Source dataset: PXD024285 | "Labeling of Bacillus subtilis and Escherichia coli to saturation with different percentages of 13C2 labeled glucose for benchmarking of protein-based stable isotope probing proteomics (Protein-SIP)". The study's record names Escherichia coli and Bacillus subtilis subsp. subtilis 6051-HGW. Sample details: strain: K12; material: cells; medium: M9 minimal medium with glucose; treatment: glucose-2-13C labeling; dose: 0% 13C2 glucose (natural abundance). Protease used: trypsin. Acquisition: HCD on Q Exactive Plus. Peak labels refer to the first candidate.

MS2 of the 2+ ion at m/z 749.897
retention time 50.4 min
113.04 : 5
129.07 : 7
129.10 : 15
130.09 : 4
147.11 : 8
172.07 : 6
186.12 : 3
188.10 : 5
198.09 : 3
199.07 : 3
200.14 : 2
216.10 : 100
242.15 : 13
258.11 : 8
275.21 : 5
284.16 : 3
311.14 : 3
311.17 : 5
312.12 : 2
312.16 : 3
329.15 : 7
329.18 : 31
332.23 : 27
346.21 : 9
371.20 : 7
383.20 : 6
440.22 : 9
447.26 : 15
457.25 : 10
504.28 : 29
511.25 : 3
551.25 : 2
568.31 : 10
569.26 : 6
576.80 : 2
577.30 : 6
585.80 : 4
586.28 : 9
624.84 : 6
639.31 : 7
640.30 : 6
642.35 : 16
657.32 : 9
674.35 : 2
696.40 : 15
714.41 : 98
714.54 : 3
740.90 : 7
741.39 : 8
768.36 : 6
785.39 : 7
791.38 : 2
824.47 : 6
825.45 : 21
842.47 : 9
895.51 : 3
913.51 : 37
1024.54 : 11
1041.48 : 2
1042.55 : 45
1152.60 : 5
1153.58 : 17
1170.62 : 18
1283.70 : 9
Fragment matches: 147.11 [y1 +K]; 275.21 [y2 +K]; 332.23 [y3 +G]; 447.26 [y4 +N[Deamidated]]; 504.28 [y5 +G]; 714.41 [y7 +PL]; 842.47 [y8 +Q]; 913.51 [y9 +A]; 1042.55 [y10 +E]; 1170.62 [y11 +Q]; 585.80 [y11++]; 1283.70 [y12 +L]; 642.35 [y12++]; 216.10 [b2 +TN]; 329.18 [b3 +L]; 457.25 [b4 +Q]; 586.28 [b5 +E]; 657.32 [b6 +A]; 785.39 [b7 +Q]; 129.10 [y1-H2O]; 130.09 [y1-NH3]; 825.45 [y8-NH3]; 1024.54 [y10-H2O]; 1152.60 [y11-H2O]; 1153.58 [y11-NH3]; 576.80 [y11-H2O++]; 577.30 [y11-NH3++]; 198.09 [b2-H2O]; 199.07 [b2-NH3]; 311.17 [b3-H2O]; 312.16 [b3-NH3]; 440.22 [b4-NH3]; 569.26 [b5-NH3]; 639.31 [b6-H2O]; 640.30 [b6-NH3]; 768.36 [b7-NH3]; 188.10 [a2]; 740.90 [precursor-H2O++]; 741.39 [precursor-NH3++]; 186.12 [internal GK]; 242.15 [internal LQ]; 258.11 [internal QE]; 311.14 [internal QEA-H2O]; 329.15 [internal QEA]; 371.20 [internal LQE]; 383.20 [internal PLGN[Deamidated]]; 568.31 [internal PLGN[Deamidated]GK]
Candidate peptides:
- TNLQEAQPLGN[Deamidated]GKK [high]
Molecular formula: C63H107N19O23
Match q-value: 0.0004
Protein: Outer membrane porin F (ompF, P02931)